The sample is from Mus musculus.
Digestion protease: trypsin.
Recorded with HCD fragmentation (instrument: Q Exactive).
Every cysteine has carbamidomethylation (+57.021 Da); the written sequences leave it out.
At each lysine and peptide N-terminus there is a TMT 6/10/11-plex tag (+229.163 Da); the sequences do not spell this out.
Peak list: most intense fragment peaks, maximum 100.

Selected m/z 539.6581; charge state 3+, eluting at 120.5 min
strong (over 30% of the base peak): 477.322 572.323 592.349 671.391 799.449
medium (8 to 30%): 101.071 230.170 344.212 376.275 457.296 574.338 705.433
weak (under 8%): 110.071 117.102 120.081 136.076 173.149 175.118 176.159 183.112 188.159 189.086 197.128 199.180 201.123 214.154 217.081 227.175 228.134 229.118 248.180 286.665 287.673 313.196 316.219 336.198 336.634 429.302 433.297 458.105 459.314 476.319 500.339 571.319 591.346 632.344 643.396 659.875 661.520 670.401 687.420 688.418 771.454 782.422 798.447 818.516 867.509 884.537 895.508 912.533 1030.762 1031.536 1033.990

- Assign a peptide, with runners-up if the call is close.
  NLDVQLLDTK
Match probability: 99%

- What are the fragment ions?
  572.323 is b3, 799.449 is b5, 592.349 is y3, 477.322 is y2, 671.391 is b4, 376.275 is y1, 230.170 is whole tag, 705.433 is y4, 101.071 is imm. Q, 457.296 is b2, 344.212 is b1, 574.338 is y3-H2O, 771.454 is a5, 912.533 is b6, 818.516 is y5, 199.180 is internal LL-CO, 687.420 is y4-H2O, 643.396 is a4, 228.134 is internal VQ, 429.302 is a2, 229.118 is internal LD, 201.123 is internal LD-CO, 884.537 is a6, 459.314 is y2-H2O, 227.175 is internal LL, 287.673 is y3-H2O(2+), 895.508 is b6-NH3, 782.422 is b5-NH3, 316.219 is a1, 189.086 is internal DT-CO, 217.081 is internal DT

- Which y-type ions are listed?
  y1, y2, y3, y4 and y5.